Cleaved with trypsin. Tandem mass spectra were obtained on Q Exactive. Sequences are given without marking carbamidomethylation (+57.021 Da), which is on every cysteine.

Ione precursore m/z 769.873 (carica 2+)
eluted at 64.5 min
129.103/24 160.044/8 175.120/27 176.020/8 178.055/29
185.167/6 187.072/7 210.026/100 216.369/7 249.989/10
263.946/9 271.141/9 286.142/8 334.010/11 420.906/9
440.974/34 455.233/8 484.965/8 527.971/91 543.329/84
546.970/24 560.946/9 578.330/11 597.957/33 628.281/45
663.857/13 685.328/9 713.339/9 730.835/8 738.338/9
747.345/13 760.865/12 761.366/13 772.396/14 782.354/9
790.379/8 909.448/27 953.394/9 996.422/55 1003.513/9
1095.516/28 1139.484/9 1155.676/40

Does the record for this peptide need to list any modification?
The answer is no.

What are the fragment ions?
175.120 = y1; 455.233 = y9^2; 543.329 = y5; 628.281 = y12^2; 713.339 = y14^2; 760.865 = p-H2O^2; 761.366 = p-NH3^2; 772.396 = y8; 909.448 = y9; 996.422 = b10; 1095.516 = y11

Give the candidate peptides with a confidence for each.
1) LGICGEHGGDPASIR (confidence 99%)

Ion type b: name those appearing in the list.
b10.